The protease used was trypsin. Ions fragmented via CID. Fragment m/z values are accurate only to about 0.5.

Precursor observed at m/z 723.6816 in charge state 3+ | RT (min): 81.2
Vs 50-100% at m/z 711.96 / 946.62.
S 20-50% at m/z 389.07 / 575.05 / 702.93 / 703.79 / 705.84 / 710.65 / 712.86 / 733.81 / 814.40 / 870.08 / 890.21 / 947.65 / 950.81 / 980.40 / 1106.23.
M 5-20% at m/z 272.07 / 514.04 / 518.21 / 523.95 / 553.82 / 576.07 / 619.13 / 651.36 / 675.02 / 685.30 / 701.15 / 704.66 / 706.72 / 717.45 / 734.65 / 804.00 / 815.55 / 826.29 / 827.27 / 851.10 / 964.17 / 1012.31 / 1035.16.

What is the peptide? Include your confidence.
* FGDGFVEVLAAMQTQGEAGNK - 99%

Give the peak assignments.
389.07 is y4, 575.05 is y6, 702.93 is y7, 804.00 is y8, 523.95 is b5, 851.10 is b8, 964.17 is b9, 1035.16 is b10, 1106.23 is b11, 553.82 is b11^2+, 619.13 is b12^2+, 733.81 is b14^2+, 826.29 is b16^2+, 814.40 is y16-18^2+, 518.21 is b10^2+ or y5, 717.45 is precursor-18^3+, 576.07 is y6 isotope

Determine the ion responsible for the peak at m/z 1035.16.
That's b10 at m/z 1035.16, in other words the first 10 residues (FGDGFVEVLA), charge 1+.

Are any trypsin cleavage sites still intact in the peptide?
There are none.